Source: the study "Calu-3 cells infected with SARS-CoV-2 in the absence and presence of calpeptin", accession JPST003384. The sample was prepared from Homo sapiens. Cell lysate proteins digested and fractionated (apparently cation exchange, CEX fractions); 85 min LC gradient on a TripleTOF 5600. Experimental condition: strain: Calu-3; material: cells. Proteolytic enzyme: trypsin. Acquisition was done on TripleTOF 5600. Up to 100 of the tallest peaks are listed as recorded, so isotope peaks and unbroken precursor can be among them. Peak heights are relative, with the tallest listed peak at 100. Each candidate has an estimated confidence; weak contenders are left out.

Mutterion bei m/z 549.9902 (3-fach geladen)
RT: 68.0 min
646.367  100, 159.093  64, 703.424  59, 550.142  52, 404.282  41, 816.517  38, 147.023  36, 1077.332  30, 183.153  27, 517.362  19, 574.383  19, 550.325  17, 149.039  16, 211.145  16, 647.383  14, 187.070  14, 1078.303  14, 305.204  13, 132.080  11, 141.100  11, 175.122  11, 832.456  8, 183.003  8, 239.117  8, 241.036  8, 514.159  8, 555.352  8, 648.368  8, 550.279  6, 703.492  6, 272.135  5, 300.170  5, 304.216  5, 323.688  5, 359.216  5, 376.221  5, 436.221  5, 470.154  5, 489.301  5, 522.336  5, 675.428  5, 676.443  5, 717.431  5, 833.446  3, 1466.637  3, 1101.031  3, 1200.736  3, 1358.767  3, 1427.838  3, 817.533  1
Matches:
  [iTRAQ8plex]-VLGELWPLFGGR: 0.99
Modified residues: an iTRAQ 8-plex tag on the N-terminus
Formula: C72[13C]7H122N19[15N]O18
Precursor mass error: +2.2 ppm
Backbone bonds with an ion: 7 of 11
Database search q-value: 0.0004
Species: Homo sapiens
Peaks accounted for:
175.122	y1
646.367	y6
323.688	y6^2+
832.456	y7
404.282	b1
517.362	b2
574.383	b3
703.424	b4
816.517	b5
272.135	y3-NH3
187.070	internal GE
211.145	internal PL
300.170	internal LW
159.093	immonium W